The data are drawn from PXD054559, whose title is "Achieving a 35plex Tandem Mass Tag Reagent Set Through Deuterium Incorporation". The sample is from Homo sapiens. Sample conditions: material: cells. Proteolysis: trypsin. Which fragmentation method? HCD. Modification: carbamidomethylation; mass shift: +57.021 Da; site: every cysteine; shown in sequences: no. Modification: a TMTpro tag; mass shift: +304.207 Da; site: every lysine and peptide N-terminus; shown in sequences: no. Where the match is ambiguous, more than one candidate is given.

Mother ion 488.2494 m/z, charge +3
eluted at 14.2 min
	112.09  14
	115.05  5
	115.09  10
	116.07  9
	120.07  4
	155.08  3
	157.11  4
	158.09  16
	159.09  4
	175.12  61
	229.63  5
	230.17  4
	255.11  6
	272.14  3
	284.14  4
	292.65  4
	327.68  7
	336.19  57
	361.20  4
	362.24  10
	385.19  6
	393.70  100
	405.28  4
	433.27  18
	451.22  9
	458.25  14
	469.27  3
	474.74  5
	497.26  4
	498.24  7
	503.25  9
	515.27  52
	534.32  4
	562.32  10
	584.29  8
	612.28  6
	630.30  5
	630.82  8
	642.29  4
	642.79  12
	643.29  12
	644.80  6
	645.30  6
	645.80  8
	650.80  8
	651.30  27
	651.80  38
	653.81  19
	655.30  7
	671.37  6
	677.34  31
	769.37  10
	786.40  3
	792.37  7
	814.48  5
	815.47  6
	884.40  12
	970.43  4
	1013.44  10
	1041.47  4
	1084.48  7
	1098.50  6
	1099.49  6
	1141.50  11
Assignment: GAEDDRGPWR
Chance of being right: 99%
Calculated mass: 1461.7285 Da
Mass error: -1.5 ppm
Bond coverage: 9 of 9
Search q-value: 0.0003
Neutral mass: 1461.726 Da
Assigned peaks:
- R-NH3 immonium, 112.09
- int. GP, 155.08
- y1-H2O, 157.11
- y1-NH3, 158.09
- W immonium, 159.09
- y1, 175.12
- y3^2, 229.63
- int. DR, 272.14
- int. PW, 284.14
- y5-NH3^2, 327.68
- y5^2, 336.19
- y2, 361.20
- b1, 362.24
- y6-NH3^2, 385.19
- y6^2, 393.70
- a2, 405.28
- b2, 433.27
- y7^2, 451.22
- y3, 458.25
- b6^2, 474.74
- y4-H2O, 497.26
- y4-NH3, 498.24
- b7^2, 503.25
- y4, 515.27
- a3, 534.32
- b3, 562.32
- y5, 671.37
- b4, 677.34
- y6-NH3, 769.37
- y6, 786.40
- b5, 792.37
- y7-NH3, 884.40
- y8-NH3, 1013.44
- y9-NH3, 1084.48